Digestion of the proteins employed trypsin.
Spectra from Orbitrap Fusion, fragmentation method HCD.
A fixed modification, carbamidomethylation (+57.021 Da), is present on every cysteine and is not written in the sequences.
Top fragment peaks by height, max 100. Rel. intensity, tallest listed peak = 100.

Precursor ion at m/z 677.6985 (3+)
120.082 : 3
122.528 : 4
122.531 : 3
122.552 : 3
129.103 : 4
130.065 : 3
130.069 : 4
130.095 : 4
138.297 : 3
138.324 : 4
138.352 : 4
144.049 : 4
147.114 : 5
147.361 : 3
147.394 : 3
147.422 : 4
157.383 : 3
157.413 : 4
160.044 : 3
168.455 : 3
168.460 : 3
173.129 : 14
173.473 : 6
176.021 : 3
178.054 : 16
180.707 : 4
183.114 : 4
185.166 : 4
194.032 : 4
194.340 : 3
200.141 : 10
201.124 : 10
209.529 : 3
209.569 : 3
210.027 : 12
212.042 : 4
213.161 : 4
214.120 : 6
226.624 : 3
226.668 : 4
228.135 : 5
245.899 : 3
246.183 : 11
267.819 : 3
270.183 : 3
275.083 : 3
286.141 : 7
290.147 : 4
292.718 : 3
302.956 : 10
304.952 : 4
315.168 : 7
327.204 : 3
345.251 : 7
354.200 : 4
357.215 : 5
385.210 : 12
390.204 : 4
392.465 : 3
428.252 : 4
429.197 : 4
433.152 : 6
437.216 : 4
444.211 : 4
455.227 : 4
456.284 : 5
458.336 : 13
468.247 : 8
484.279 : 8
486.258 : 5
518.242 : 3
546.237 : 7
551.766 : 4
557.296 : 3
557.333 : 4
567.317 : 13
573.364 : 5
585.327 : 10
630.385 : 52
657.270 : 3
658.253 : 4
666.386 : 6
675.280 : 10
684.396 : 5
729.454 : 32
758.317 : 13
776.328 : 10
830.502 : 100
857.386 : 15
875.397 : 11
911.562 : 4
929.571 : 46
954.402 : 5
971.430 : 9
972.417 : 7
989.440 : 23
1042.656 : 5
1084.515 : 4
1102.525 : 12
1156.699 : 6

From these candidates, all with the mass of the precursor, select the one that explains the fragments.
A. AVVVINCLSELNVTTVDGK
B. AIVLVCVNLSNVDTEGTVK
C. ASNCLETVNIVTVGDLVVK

Best fit: C

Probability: 99%
Explained peaks: 830.50 (y8); 630.39 (y6); 929.57 (y9); 729.45 (y7); 989.44 (b9); 857.39 (b8-18); 173.13 (y3(2+)); 458.34 (y4); 758.32 (b7-18); 1102.53 (b10); 385.21 (VGDL internal); 875.40 (b8); 246.18 (y2); 675.28 (b6); 201.12 (TV internal); 200.14 (NI-28 internal); 776.33 (b7); 971.43 (b9-18); 972.42 (b9-17); 315.17 (TVN internal); 345.25 (y3); 286.14 (GDL internal); 546.24 (b5); 1156.70 (y11); 214.12 (VN internal); 433.15 (b4); 228.14 (NI internal); 573.36 (y5); 357.22 (VTVG internal); 147.11 (y1); 1042.66 (y10); 456.28 (y9-18(2+)); 183.11 (TV-18 internal); 129.10 (y1-18); 1084.52 (b10-18); 213.16 (IV internal); 185.17 (IV-28 internal); 444.21 (ETVN internal); 428.25 (TVNI internal); 911.56 (y9-18); 658.25 (b6-17); 327.20 (VNI internal); 518.24 (a5); 657.27 (b6-18); 275.08 (NC internal)